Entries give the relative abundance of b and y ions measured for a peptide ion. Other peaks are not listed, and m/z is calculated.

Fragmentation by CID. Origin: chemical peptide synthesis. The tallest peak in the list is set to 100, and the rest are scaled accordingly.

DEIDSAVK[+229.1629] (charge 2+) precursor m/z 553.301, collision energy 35
245.077	9	b(2)
358.161	9	b(3)
376.276	100	y(1)
431.266	10	y(6)^2+
473.188	13	b(4)
475.344	74	y(2)
546.381	10	y(3)
560.220	3	b(5)
631.257	38	b(6)
633.413	13	y(4)
730.325	57	b(7)
748.440	22	y(5)
861.524	3	y(6)

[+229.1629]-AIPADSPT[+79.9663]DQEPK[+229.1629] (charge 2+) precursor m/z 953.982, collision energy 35
301.207	9	b(1)
376.276	5	y(1)
414.291	46	b(2)
473.328	53	y(2)
513.739	2	y(6)^2+
582.381	6	b(4)
602.371	5	y(3)
697.408	100	b(5)
698.813	34	y(10)^2+
730.430	44	y(4)
747.340	3	y(11)^2+
784.440	14	b(6)
803.882	2	y(12)^2+
845.457	30	y(5)
881.493	3	b(7)
1026.471	8	y(6)
1062.507	2	b(8)
1123.523	5	y(7)
1177.534	22	b(9)
1210.555	30	y(8)
1305.593	4	b(10)
1325.582	4	y(9)
1396.620	12	y(10)
1434.635	22	b(11)
1493.672	24	y(11)
1606.756	1	y(12)

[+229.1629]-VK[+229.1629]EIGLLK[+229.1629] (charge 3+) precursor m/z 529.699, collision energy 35
329.239	15	b(1)
330.236	2	y(4)^2+
343.752	12	b(2)^2+
376.276	39	y(1)
386.778	2	y(5)^2+
408.273	100	b(3)^2+
451.300	22	y(6)^2+
464.815	61	b(4)^2+
489.360	37	y(2)
493.326	54	b(5)^2+
549.868	32	b(6)^2+
602.444	10	y(3)
606.410	32	b(7)^2+
629.929	44	y(7)^2+
659.465	66	y(4)
772.549	22	y(5)
815.539	2	b(3)
901.592	10	y(6)
1098.729	2	b(6)

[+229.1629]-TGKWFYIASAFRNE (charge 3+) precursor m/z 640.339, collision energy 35
258.671	3	b(3)^2+
262.103	6	y(2)
283.140	3	y(4)^2+
318.659	1	y(5)^2+
331.218	3	b(1)
351.710	6	b(4)^2+
388.239	4	b(2)
397.693	3	y(7)^2+
418.204	15	y(3)
425.245	37	b(5)^2+
454.235	8	y(8)^2+
506.776	37	b(6)^2+
516.334	28	b(3)
535.767	6	y(9)^2+
563.318	58	b(7)^2+
565.273	86	y(4)
598.837	76	b(8)^2+
609.301	41	y(10)^2+
636.310	3	y(5)
677.871	32	b(10)^2+
702.414	17	b(4)
723.342	96	y(6)
751.406	9	b(11)^2+
766.388	9	y(12)^2+
794.379	100	y(7)
829.456	58	b(12)^2+
849.482	21	b(5)
886.478	33	b(13)^2+
907.463	40	y(8)
1012.545	9	b(6)
1070.526	31	y(9)
1125.629	10	b(7)
1217.595	4	y(10)

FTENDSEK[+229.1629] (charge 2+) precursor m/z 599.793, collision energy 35
249.123	13	b(2)
354.192	1	y(4)^2+
376.276	100	y(1)
378.166	5	b(3)
411.214	3	y(5)^2+
475.735	23	y(6)^2+
492.209	16	b(4)
505.318	58	y(2)
526.259	16	y(7)^2+
592.350	86	y(3)
607.236	11	b(5)
694.268	8	b(6)
707.377	30	y(4)
821.420	54	y(5)
823.310	19	b(7)
950.463	33	y(6)
1051.510	2	y(7)